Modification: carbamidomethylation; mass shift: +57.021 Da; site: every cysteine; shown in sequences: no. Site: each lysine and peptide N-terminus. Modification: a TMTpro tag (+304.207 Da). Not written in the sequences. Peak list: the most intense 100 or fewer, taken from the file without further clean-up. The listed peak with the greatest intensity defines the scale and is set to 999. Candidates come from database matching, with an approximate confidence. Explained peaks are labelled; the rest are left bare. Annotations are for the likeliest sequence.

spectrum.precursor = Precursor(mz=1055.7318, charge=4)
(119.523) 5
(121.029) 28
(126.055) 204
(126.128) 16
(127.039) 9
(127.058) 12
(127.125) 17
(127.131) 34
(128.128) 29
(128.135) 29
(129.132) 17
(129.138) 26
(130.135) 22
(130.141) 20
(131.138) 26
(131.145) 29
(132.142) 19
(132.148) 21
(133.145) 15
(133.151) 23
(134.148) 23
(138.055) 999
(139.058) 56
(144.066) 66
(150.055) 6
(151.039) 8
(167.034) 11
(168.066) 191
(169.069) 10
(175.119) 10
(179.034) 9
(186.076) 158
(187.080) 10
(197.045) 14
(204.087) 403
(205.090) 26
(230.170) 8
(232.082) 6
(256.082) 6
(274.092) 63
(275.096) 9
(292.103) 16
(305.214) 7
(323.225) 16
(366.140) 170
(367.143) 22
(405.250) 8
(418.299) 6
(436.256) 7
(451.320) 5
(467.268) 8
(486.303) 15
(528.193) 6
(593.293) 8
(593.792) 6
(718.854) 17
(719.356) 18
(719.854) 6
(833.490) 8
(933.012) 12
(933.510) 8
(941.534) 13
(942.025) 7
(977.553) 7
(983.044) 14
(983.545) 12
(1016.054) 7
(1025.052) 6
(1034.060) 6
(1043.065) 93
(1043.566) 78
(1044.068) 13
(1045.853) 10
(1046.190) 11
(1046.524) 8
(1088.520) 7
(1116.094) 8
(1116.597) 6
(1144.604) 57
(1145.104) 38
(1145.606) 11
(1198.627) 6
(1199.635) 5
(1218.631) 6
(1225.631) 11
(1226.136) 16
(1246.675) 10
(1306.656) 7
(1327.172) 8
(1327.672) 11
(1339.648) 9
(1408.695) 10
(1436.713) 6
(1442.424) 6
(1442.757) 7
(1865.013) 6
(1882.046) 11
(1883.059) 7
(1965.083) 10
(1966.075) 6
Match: no reliable match
Measured neutral mass: 4218.898 Da

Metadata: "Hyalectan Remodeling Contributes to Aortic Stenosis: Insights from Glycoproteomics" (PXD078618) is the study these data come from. Species sampled: Homo sapiens. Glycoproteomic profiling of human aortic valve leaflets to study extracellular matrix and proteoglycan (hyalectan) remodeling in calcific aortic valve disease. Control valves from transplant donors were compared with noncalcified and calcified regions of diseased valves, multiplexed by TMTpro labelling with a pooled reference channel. Conditions of this sample: material: aortic valve leaflet; extract: guanidine HCl extract, glycopeptide enriched (HILIC-Z); multiplexed groups: control valve, noncalcified and calcified regions of diseased valve, pooled reference. The protease used was trypsin. Spectra were acquired by HCD fragmentation; the instrument was Orbitrap Ascend.